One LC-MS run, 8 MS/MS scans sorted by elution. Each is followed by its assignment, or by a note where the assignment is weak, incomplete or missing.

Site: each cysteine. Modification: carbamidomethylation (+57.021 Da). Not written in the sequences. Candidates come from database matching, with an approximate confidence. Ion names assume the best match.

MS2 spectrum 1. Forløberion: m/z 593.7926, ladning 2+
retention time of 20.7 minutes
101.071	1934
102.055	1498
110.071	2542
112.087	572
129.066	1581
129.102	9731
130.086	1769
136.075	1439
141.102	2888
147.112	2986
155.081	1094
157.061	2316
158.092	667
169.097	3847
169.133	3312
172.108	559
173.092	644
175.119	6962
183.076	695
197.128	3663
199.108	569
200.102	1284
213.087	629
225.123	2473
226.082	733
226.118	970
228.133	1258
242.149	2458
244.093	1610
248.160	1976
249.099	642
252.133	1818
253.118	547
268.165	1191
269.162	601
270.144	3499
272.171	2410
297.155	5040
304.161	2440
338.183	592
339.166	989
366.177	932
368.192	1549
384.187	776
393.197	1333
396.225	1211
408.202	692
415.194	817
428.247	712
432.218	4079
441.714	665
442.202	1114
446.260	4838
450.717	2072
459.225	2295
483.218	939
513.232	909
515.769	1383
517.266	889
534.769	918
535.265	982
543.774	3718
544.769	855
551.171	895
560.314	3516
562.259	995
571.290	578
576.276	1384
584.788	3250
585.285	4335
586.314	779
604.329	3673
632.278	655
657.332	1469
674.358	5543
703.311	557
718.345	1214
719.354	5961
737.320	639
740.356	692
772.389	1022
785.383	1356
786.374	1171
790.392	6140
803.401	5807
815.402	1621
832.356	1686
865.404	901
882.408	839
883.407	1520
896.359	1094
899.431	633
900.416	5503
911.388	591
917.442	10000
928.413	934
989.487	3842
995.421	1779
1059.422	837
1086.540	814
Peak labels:
- 101.071: imm. Q
- 102.055: imm. E
- 112.087: imm. R-NH3
- 129.066: a1
- 157.061: b1
- 158.092: y1-NH3
- 175.119: y1
- 242.149: a2
- 252.133: b2-H2O
- 253.118: b2-NH3
- 270.144: b2
- 304.161: y2
- 366.177: b3-H2O
- 384.187: b3
- 393.197: y6-H2O 2+
- 415.194: y3-NH3
- 432.218: y3
- 459.225: y7 2+
- 513.232: b4
- 515.769: y8 2+
- 560.314: y4
- 584.788: p-H2O 2+
- 585.285: p-NH3 2+
- 657.332: y5-NH3
- 674.358: y5
- 785.383: y6-H2O
- 786.374: y6-NH3
- 803.401: y6
- 899.431: y7-H2O
- 900.416: y7-NH3
- 917.442: y7
Candidate sequences:
1. (+27.99)-QLNENKQER (90%)
Theoretical neutral mass: 1185.5738 Da; Precursor mass error: -2.7 ppm; Explained intensity: 40%; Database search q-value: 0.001; From protein: Splicing factor U2AF 65 kDa subunit (U2AF2, P26368)

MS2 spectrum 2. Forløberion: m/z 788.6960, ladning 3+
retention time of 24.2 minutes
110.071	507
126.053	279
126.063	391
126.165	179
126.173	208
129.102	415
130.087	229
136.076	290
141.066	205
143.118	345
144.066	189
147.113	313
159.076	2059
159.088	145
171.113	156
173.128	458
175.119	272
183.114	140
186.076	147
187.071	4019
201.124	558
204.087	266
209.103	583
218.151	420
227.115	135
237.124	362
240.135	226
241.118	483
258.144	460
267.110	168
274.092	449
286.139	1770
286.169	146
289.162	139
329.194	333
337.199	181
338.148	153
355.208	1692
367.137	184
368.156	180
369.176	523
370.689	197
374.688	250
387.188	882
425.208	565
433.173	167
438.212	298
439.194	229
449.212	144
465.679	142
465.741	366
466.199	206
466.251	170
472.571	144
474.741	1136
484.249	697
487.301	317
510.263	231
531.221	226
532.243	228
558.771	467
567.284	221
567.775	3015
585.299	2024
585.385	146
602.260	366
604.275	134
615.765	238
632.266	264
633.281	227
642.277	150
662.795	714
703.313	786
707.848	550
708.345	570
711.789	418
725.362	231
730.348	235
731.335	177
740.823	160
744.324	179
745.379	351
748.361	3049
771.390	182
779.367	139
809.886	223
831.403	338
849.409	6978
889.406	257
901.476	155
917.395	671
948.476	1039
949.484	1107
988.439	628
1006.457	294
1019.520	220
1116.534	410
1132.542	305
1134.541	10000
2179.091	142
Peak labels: nothing assigned
Candidate sequences: no peptide assigned

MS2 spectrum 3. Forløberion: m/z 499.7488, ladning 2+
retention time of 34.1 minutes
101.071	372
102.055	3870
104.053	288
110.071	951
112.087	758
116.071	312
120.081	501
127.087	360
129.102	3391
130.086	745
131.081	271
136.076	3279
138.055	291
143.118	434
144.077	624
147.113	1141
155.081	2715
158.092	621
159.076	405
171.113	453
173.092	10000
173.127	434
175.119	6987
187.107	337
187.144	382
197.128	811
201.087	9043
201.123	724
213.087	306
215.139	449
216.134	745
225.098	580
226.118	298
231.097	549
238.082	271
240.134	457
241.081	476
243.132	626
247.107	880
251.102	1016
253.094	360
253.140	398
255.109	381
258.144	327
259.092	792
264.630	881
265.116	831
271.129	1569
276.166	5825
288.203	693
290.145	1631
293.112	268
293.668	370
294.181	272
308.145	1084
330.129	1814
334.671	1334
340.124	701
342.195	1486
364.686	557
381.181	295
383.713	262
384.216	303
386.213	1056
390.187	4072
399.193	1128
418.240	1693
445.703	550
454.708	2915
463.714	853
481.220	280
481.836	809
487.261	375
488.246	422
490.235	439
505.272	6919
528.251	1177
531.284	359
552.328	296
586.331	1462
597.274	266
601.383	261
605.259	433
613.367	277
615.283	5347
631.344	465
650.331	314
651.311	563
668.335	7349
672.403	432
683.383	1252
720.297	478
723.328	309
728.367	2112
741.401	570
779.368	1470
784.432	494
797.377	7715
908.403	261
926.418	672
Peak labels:
- 102.055: imm. E
- 110.071: imm. H
- 112.087: imm. R-NH3
- 158.092: y1-NH3
- 175.119: y1
- 243.132: a2
- 264.630: y4 2+
- 271.129: b2
- 276.166: y2
- 308.145: y5 2+
- 340.124: int SHD
- 364.686: y6 2+
- 384.216: b3
- 528.251: y4
- 597.274: y5-H2O
- 615.283: y5
- 723.328: b6
- 728.367: y6
Candidate sequences:
1. (+27.99)-EIISHDTR (55%)

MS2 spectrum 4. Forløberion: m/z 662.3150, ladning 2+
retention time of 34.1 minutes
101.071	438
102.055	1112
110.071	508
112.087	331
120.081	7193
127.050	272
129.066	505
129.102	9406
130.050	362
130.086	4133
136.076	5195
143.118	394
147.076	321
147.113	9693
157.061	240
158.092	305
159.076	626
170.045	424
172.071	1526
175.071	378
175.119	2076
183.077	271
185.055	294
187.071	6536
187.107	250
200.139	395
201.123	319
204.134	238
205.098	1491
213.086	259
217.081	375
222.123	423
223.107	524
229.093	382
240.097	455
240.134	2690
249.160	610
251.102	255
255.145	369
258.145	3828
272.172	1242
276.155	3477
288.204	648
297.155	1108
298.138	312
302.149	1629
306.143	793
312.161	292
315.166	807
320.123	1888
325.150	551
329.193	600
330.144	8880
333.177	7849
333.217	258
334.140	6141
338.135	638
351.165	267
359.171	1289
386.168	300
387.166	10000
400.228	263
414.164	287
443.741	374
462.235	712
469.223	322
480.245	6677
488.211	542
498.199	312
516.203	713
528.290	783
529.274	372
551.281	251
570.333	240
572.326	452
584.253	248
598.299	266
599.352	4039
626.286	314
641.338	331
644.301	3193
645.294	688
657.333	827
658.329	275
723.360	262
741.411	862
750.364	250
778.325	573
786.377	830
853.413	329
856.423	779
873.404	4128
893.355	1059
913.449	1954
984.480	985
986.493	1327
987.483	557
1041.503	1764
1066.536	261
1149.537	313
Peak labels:
- 101.071: imm. Q
- 102.055: imm. E
- 112.087: imm. R-NH3
- 136.076: imm. Y
- 147.076: a2
- 157.061: b2-H2O
- 158.092: y1-NH3
- 175.071: b2
- 175.119: y1
- 255.145: y2-NH3
- 272.172: y2
- 320.123: b3-H2O
- 338.135: b3
- 400.228: y3
- 528.290: y4
- 657.333: y5
- 778.325: b7-H2O
- 786.377: y6
- 873.404: y7
- 986.493: y8
- 1149.537: y9
Candidate sequences:
1. SSYLSEEQQPR (90%)
Theoretical neutral mass: 1322.6103 Da; Precursor mass error: +3.9 ppm; Explained intensity: 15%; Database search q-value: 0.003; From protein: Protein prune homolog 2 (PRUNE2, Q8WUY3); Peptide ends: one end was not made by the enzyme

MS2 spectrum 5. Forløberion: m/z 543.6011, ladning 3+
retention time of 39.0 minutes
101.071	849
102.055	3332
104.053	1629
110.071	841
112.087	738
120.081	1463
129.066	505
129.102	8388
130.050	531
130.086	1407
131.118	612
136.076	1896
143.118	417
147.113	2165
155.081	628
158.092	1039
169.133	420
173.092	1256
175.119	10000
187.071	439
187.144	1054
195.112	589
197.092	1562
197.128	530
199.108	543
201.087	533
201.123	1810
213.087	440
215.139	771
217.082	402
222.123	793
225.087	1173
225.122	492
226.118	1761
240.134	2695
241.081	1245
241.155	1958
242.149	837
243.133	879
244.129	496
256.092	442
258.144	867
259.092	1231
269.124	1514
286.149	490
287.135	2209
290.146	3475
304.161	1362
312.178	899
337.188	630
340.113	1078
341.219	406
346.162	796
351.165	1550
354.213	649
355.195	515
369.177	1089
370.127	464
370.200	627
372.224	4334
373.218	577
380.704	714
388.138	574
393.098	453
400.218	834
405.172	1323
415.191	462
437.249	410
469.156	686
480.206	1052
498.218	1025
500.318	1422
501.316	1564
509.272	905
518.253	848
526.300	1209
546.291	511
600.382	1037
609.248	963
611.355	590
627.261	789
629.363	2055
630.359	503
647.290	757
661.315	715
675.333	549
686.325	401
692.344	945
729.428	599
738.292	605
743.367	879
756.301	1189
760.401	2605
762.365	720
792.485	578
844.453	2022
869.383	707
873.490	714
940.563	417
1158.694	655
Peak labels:
- 101.071: imm. Q
- 102.055: a1
- 104.053: imm. M
- 129.102: y1-H2O
- 130.086: y1-NH3
- 147.113: y1
- 240.134: b2-H2O
- 242.149: y4-NH3 2+
- 258.144: b2
- 351.165: b3-H2O
- 354.213: y3-H2O
- 355.195: y3-NH3
- 369.177: b3
- 370.127: int E(-18.01)EE
- 372.224: y3
- 380.704: y6 2+
- 437.249: y7 2+
- 480.206: b4-H2O
- 498.218: b4
- 500.318: y4
- 609.248: b5-H2O
- 611.355: y5-H2O
- 627.261: b5
- 629.363: y5
- 686.325: y11 2+
- 738.292: b6-H2O
- 756.301: b6
- 760.401: y6
- 869.383: b7
- 873.490: y7
Candidate sequences:
1. EKE(-18.01)EEELMEKPQK (60%)
2. E(-18.01)KEEEELMEKPQK (20%)
3. EKEE(-18.01)EELMEKPQK (5%)
From protein: Protein Red (IK, Q13123)

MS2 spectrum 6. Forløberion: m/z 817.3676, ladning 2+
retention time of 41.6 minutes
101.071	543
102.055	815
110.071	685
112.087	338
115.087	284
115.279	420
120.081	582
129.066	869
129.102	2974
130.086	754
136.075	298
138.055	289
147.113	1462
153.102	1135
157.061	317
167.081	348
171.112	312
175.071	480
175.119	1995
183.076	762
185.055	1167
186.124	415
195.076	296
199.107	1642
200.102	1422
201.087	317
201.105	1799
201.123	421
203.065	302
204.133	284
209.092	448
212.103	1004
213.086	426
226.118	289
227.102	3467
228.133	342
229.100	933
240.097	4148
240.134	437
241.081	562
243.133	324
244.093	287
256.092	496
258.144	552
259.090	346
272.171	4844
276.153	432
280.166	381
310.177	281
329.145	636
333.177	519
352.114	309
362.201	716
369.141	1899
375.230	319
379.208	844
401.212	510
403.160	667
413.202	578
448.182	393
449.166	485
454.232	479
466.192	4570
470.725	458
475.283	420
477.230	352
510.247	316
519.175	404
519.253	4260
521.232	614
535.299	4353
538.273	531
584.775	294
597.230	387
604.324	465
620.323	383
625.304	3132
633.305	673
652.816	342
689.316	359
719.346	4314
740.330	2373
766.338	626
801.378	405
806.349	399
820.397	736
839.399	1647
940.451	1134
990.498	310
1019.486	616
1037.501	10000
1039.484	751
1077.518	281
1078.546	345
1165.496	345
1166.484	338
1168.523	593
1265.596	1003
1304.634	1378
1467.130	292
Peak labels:
- 101.071: imm. Q
- 102.055: a1
- 110.071: imm. H
- 112.087: imm. R-NH3
- 171.112: int PT-CO
- 175.071: int DS-CO
- 175.119: y1
- 185.055: int DS-H2O
- 199.107: int PT
- 201.105: int PM-CO
- 201.123: int TV
- 203.065: int DS
- 209.092: int E(-18.01)P
- 227.102: int EP
- 229.100: int PM
- 240.097: b2-H2O
- 241.081: b2-NH3
- 272.171: y2
- 352.114: b3-NH3
- 369.141: b3
- 401.212: y3
- 413.202: int PTVD
- 448.182: b4-H2O
- 449.166: b4-NH3
- 466.192: b4
- 470.725: y8 2+
- 510.247: y9-H2O 2+
- 519.253: y9 2+
- 538.273: y4
- 584.775: y10 2+
- 597.230: b5
- 625.304: y5
- 633.305: y11 2+
- 740.330: y6
- 839.399: y7
- 940.451: y8
- 1019.486: y9-H2O
- 1037.501: y9
- 1265.596: y11
Candidate sequences:
1. EQE(-18.01)PMPTVDSHEPR (75%)
2. E(-18.01)QEPMPTVDSHEPR (15%)
From protein: Jupiter microtubule associated homolog 2 (JPT2, Q9H910)

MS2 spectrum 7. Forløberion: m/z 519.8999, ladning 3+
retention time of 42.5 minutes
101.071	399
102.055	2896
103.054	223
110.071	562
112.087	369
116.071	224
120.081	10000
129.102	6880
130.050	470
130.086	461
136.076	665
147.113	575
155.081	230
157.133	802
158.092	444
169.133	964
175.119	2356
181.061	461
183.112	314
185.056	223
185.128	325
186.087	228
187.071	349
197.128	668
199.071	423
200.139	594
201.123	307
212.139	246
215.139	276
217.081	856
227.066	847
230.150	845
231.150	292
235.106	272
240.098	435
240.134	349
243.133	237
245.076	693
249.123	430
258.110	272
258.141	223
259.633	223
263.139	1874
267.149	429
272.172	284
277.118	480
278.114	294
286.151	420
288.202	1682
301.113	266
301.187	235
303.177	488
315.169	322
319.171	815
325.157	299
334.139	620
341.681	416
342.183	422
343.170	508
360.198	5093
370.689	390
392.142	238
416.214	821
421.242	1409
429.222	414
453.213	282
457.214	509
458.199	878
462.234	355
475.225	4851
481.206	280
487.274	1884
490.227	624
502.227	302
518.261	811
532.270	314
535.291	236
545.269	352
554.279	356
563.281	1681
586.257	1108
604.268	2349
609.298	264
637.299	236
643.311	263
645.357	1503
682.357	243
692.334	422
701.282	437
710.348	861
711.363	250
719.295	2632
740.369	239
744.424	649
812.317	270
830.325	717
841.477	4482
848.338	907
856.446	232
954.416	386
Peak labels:
- 101.071: imm. Q
- 102.055: imm. E
- 112.087: imm. R-NH3
- 120.081: imm. F
- 158.092: y1-NH3
- 175.119: y1
- 186.087: int GQ
- 187.071: int AD
- 200.139: int KA
- 212.139: b2-H2O
- 217.081: int ED-CO
- 227.066: int ED-H2O
- 230.150: b2
- 245.076: int ED
- 249.123: int FE-CO
- 277.118: int FE
- 286.151: y2-NH3
- 301.113: int N(+0.98)GQ
- 301.187: b3
- 303.177: y2
- 334.139: int ADF
- 343.170: y3-NH3
- 360.198: y3
- 392.142: int FED
- 416.214: b4
- 457.214: y4-H2O
- 458.199: y4-NH3
- 462.234: int KADF
- 475.225: y4
- 481.206: int ADFF
- 545.269: b5-H2O
- 563.281: b5
- 586.257: y5-H2O
- 604.268: y5
- 682.357: a6
- 692.334: b6-H2O
- 701.282: y6-H2O
- 710.348: b6
- 719.295: y6
- 830.325: y7-H2O
- 848.338: y7
- 954.416: b8
Candidate sequences:
1. TKADFFEDEN(+0.98)GQR (99%)
Theoretical neutral mass: 1556.6743 Da; Precursor mass error: +2.3 ppm; Explained intensity: 56%; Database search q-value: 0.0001; From protein: Fatty acid CoA ligase Acsl3 (ACSL3, O95573)

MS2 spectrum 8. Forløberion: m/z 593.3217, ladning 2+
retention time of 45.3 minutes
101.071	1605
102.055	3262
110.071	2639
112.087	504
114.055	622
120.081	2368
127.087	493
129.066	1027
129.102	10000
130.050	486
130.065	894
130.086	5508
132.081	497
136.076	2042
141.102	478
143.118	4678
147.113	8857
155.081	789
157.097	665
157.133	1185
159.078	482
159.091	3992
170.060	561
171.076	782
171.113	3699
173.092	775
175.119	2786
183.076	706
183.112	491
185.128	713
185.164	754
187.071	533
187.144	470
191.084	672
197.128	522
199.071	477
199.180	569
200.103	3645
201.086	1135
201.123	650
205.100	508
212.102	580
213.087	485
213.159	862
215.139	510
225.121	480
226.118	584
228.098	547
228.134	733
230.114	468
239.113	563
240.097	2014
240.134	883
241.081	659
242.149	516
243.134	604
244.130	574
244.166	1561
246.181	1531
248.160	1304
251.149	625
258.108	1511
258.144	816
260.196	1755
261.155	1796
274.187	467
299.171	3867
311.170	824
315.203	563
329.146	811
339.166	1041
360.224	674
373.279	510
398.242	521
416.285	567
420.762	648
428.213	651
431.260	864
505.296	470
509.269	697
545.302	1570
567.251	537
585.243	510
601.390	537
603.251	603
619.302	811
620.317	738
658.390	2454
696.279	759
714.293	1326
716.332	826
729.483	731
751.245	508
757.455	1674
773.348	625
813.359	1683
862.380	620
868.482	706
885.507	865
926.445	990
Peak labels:
- 102.055: a1
- 129.102: y1-H2O
- 130.086: y1-NH3
- 147.113: y1
- 199.071: b2-H2O
- 260.196: y2
- 373.279: y3
- 420.762: y7 2+
- 601.390: y5
- 696.279: b6-H2O
- 714.293: b6
- 729.483: y6
- 813.359: b7
- 926.445: b8
Candidate sequences:
1. ESEE(-18.01)KEVLLK (65%)
2. ESE(-18.01)EKEVLLK (10%)
3. ES(-18.01)EEKEVLLK (10%)
4. E(-18.01)SEEKEVLLK (5%)
From protein: Serine/threonine-protein phosphatase 4 regulatory subunit 3A (PPP4R3A, Q6IN85)

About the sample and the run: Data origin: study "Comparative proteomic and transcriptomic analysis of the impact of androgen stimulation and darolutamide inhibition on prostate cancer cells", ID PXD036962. Species: Homo sapiens. Experimental condition: strain: VCaP; material: prostate cancer cell line. Digestion protease: trypsin. The peptide ions were fragmented by HCD; the mass spectrometer was Q Exactive Plus.